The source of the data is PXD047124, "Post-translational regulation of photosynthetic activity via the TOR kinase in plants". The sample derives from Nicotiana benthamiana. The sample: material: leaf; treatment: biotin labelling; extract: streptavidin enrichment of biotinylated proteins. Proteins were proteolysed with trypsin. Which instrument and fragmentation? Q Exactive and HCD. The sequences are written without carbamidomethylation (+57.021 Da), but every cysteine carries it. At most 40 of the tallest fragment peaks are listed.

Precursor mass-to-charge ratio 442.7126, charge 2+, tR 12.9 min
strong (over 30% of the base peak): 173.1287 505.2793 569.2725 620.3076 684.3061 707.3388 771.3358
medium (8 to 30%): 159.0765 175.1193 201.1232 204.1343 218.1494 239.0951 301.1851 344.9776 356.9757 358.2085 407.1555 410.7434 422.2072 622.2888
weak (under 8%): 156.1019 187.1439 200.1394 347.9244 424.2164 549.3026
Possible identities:
- ISDFGM[+15.9949]AK, probability 0.99
Modified residues: oxidation on M6 | Chemical formula: C38H61N9O13S | Calculated mass: 883.4110 Da | Mass error: -0.3 ppm | Backbone bonds with an ion: 5 of 7 | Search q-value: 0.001 | Observed mass: 883.411 Da
Matched peaks:
173.1287  a2
200.1394  y2-H2O
201.1232  b2
218.1494  y2
301.1851  y3-CH4SO
358.2085  y4-CH4SO
407.1555  int(SDFG)
422.2072  y4
505.2793  y5-CH4SO
569.2725  y5
620.3076  y6-CH4SO
684.3061  y6
707.3388  y7-CH4SO
771.3358  y7